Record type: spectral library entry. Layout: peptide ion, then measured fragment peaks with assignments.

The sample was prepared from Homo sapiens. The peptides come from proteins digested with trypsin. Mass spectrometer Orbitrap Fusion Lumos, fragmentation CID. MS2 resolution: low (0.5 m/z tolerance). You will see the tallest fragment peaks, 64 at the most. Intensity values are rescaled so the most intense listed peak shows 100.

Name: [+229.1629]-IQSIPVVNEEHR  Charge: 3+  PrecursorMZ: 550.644
230.21 13
301.25 6
312.14 5 y2
313.28 6
322.27 5
329.24 12
330.25 5
342.93 6
376.24 14
377.23 4
384.81 12 b5(2+)
392.20 5 y6(2+)
434.33 5 b6(2+)
441.25 5 y3
443.31 19 a2
444.29 14
465.13 5
471.27 5 b2
481.64 9
483.78 5
490.32 100 y8(2+)
501.46 5
526.46 4
527.47 5
528.51 24
529.48 27
530.49 5
534.56 7
535.57 6
536.71 7
538.74 7
539.61 4
540.32 11 b3-18
541.99 34
544.45 34
545.38 24
556.37 6
557.43 7
558.39 23 b3
570.27 10 y4
628.97 4
653.41 6 b4-18
657.38 5
658.43 5
668.21 4
671.48 81 b4
672.43 7 b4 13C
684.36 25 y5
738.49 8 b11(2+)
746.59 4
747.51 4
771.54 12
772.52 22
783.44 24 y6
867.58 16 b6
871.51 8
882.54 4 y7
942.67 14
943.63 13
944.63 8
945.72 13
946.66 6
979.50 36 y8
980.57 4 y8 13C
Assignment confidence: high

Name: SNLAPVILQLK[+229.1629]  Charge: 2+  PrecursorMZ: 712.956
315.23 15 b3
368.18 6 b4-18
376.33 34 y1
386.20 20 b4
461.43 5
473.32 7
489.48 28 y2
518.93 6
520.46 62 y7(2+)
555.98 14 y8(2+)
582.30 11 b6
612.49 8 y9(2+)
617.46 27 y3
624.43 5
629.78 12
630.71 5
635.57 8
649.12 7
650.02 6
662.72 8
663.43 7
668.49 9
669.48 70 y10(2+)
670.49 29
676.57 6
677.37 12 b7-18
678.27 8
679.78 5
681.06 26
682.28 6
686.21 6
687.22 12
689.11 15
691.65 14
692.42 8
693.11 16
695.32 35 b7
696.43 15 b7 13C
697.86 10
698.79 8
701.10 16
704.08 27 p-18(2+)
725.74 13
730.55 28 y4
734.78 90
737.46 6
784.48 11
785.47 8
791.52 10 b8-17
808.57 9 b8
824.81 8
829.59 10
838.27 10
843.68 14 y5
936.61 14 b9
990.25 12
991.30 5
1039.81 100 y7
1049.71 26 b10
1100.60 6
1101.62 6
1110.87 7 y8
1215.67 10
1216.66 9
Assignment confidence: high

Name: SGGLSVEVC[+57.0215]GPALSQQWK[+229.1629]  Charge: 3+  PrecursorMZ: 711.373
336.90 12
370.21 12
376.31 71 y1
377.28 20 y1 13C
453.21 16
453.91 22
483.25 17 b6-18
501.34 19 b6
510.13 12
543.44 18
562.39 96 y2
563.36 63
564.43 25
585.48 14
593.82 12
594.80 35
598.26 12
614.58 21 b13(2+)
615.37 12
622.73 88 y9(2+)
623.41 49
630.36 23 b7
631.42 16
679.71 13
690.47 37 y3
691.44 20 y3 13C
694.42 33
700.45 13
702.69 64 y10(2+)
703.42 79
729.42 19 b8
730.36 20
731.31 14
743.77 13
746.89 16
752.19 26 y11(2+)
752.95 63
766.48 12
777.68 13
786.85 67
795.55 12
796.45 23
808.54 17
816.72 35 y12(2+)
817.46 74
818.36 15
866.91 32
871.28 16
879.90 100
889.43 22 b9
890.47 22
891.48 17
896.52 20
906.57 13
910.31 33
953.11 12
988.80 41
989.73 21
990.57 18
1115.55 16
1116.55 19
1227.62 12 b13
1228.63 24
1229.60 24
Assignment confidence: high